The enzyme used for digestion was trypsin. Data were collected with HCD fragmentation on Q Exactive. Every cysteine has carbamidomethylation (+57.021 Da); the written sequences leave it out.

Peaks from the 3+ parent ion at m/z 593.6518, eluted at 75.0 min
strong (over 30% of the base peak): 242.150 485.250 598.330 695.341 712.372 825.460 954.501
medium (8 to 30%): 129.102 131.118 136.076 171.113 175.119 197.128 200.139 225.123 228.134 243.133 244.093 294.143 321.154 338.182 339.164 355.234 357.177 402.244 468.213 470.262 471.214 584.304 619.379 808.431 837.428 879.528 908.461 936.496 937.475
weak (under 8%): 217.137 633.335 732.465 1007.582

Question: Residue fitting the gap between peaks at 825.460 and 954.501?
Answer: Peak-to-peak difference 129.041; matches glutamate (E), residue mass 129.043.

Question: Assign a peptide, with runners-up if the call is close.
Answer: LQLDQNLELNLFYR
Match confidence: 99%
Also possible: none in contention

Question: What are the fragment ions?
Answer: 712.372 = b6; 825.460 = b7; 485.250 = y3; 954.501 = b8; 242.150 = b2; 598.330 = b5; 695.341 = b6-17; 338.182 = y2; 175.119 = y1; 228.134 = int(NL); 937.475 = b8-17; 808.431 = b7-17; 357.177 = int(QLD); 470.262 = b4; 225.123 = b2-17; 200.139 = int(NL-28); 355.234 = b3; 136.076 = Imm-Y; 244.093 = int(DQ); 243.133 = y3^2; 936.496 = b8-18; 321.154 = y2-17

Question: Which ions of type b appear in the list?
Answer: b2, b3, b4, b5, b6, b7 and b8.

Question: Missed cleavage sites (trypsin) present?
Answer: None were missed.

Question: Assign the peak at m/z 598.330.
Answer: m/z 598.330, ion b5, the first 5 residues (LQLDQ), charge 1+.